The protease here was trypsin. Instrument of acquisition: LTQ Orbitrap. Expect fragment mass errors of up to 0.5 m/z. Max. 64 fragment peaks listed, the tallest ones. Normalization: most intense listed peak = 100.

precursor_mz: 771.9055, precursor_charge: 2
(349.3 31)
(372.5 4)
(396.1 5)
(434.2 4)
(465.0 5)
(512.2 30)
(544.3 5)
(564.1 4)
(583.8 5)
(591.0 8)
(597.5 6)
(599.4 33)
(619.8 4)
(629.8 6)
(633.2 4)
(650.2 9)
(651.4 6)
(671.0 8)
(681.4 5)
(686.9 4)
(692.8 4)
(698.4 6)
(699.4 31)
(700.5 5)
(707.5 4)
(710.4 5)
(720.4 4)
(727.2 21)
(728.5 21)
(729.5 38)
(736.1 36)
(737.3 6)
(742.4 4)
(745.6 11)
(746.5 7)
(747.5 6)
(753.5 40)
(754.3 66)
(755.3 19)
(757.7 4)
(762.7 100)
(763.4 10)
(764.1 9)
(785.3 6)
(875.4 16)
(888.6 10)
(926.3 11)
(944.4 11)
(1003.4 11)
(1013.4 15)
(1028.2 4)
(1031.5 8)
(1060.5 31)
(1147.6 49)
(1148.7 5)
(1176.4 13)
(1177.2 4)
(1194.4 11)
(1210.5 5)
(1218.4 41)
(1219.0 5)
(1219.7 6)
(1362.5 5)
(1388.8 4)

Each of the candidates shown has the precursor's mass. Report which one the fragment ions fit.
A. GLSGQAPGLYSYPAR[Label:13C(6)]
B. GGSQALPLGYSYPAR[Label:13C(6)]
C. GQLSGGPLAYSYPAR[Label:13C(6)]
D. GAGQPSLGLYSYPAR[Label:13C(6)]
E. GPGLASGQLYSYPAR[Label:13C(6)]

Answer: E, GPGLASGQLYSYPAR[Label:13C(6)]. Matched b and y ion counts: 10 for A, 9 for B, 10 for C, 10 for D and 15 for E.

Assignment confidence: secure
Ions assigned: [(762.7, "parent-H2O 2+"), (1147.6, "y10"), (1218.4, "y11"), (599.4, "y5"), (349.3, "y3"), (1060.5, "y9"), (512.2, "y4"), (875.4, "y7"), (1013.4, "b11-H2O"), (1176.4, "b12-H2O"), (1194.4, "b12"), (944.4, "b10"), (1003.4, "y8"), (926.3, "b10-H2O"), (650.2, "b8-H2O"), (1031.5, "b11"), (1148.7, "y10 13C"), (396.1, "b5"), (1362.5, "b14"), (1388.8, "y13")]